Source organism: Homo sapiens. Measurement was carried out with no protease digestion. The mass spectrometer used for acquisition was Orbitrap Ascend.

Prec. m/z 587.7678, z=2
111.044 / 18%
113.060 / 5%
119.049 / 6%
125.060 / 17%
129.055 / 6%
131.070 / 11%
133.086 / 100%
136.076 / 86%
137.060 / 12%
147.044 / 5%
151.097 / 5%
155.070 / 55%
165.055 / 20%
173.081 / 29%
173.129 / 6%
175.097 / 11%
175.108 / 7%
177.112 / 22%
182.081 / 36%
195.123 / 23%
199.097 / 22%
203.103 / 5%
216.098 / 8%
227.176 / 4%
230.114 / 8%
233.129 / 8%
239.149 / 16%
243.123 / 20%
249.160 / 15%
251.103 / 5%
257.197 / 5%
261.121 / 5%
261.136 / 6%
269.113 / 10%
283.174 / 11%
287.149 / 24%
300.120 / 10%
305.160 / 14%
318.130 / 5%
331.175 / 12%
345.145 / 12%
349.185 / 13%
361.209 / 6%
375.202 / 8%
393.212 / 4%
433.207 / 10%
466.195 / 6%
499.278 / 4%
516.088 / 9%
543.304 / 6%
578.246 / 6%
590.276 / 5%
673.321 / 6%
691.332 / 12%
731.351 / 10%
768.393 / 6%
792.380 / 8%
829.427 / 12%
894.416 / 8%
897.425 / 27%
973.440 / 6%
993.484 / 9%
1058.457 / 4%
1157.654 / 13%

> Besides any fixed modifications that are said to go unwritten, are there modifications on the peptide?
Nope.

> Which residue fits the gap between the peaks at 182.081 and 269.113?
The separation is 87.032, consistent with serine (S) at residue mass 87.032.

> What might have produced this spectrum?
TTDPYLTNSY (confidence 0.99)

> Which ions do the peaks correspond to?
136.076 = immonium Y; 182.081 = y1; 691.332 = b6; 300.120 = b3-H2O; 269.113 = y2; 792.380 = b7; 175.108 = a2; 578.246 = b5; 466.195 = y4-H2O; 673.321 = b6-H2O; 251.103 = y2-H2O; 318.130 = b3; 203.103 = b2

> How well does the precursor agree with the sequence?
Expected m/z 587.7668; deviation +1.8 ppm.

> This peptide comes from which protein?
Carbohydrate sulfotransferase 15 (CHST15, Q7LFX5), residues 209 to 218.

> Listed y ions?
y1 and y2.

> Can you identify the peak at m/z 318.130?
Ion b3 is the peak at m/z 318.130: the first 3 residues (TTD), charge 1+.